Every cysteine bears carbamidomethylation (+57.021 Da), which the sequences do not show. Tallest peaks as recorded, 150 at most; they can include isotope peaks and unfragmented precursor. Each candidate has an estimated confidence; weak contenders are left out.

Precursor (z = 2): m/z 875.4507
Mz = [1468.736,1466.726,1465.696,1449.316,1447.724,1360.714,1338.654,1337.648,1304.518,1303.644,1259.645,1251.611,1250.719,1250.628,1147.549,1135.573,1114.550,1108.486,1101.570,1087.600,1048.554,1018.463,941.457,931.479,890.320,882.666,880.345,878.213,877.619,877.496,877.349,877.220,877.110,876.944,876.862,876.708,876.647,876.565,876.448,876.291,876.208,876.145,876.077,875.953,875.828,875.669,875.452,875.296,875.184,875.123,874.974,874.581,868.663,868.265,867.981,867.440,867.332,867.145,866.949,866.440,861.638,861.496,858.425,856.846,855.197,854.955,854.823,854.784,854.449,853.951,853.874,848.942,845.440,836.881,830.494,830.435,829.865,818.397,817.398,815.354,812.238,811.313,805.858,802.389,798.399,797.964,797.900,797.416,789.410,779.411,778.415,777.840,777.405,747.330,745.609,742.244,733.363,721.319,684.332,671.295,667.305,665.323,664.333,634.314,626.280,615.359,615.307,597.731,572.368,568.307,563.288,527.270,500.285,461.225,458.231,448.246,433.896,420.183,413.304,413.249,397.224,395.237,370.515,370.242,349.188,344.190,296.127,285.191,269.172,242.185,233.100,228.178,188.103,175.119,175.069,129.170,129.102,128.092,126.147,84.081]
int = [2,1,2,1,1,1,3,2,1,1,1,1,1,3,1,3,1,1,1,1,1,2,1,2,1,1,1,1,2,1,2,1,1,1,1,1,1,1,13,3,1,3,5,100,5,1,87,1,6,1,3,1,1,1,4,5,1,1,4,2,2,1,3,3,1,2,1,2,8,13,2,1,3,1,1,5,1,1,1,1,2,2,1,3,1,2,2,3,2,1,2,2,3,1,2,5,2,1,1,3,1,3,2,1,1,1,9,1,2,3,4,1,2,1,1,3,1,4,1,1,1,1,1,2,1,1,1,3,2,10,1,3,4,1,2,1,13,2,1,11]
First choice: [+43.0058]-LKQSDSGTLITDVSSR [0.80]
Peak annotations:
84.08,immonium K-NH3
129.10,a1+
175.12,y1+
285.19,b2+
344.19,int(KQS)
349.19,y3+
395.24,b3-H2O+
413.25,b3+
448.25,y4+
500.29,b4+
563.29,y5+
568.31,y11++
615.31,b5+
664.33,y6+
684.33,b6-H2O+
733.36,y14++
777.41,y7+
778.42,y7+ isotope
779.41,y7+ 2nd isotope
797.42,y15++
866.44,precursor-H2O++
866.95,precursor-NH3++
875.45,precursor++
875.95,precursor++ isotope
1048.55,y10+
1135.57,y11+
1250.63,y12+
1337.65,y13+
1338.65,y13+ isotope
1447.72,y14-H2O+
1465.70,y14+

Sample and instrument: The digesting enzyme was trypsin. The experiment used CID for fragmentation.